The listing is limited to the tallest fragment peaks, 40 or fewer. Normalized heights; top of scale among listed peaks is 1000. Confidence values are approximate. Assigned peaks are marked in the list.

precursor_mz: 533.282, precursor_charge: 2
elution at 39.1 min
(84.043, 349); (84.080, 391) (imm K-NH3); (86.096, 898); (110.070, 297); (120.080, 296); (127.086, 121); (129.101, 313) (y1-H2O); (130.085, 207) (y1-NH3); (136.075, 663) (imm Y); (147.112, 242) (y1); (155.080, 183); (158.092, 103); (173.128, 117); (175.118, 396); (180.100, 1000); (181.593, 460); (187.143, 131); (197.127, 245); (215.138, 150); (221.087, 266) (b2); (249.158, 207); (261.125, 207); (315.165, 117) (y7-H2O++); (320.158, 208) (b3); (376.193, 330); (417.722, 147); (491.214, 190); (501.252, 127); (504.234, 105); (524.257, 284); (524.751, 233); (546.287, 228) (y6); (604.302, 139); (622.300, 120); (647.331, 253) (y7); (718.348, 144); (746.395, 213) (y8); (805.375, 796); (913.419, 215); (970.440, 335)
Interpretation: YGVVTGPSASK (probable, 90%)
PTMs: none
Calculated mass: 1064.5502 Da
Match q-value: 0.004
Protein match: BRO1 domain-containing protein BROX (BROX, Q5VW32)
Residues whose order the peaks leave open: Y1-G2, G6-S10

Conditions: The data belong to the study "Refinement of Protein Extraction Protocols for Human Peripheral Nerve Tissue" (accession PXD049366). This sample is of Homo sapiens origin. Sample conditions: material: sural nerve tissue, fresh frozen; extract: RIPA buffer then 8 M urea, Bullet Blender; dose: 10000 µg tissue. The proteins underwent trypsin digestion. Fragmentation: HCD; instrument: Orbitrap Eclipse.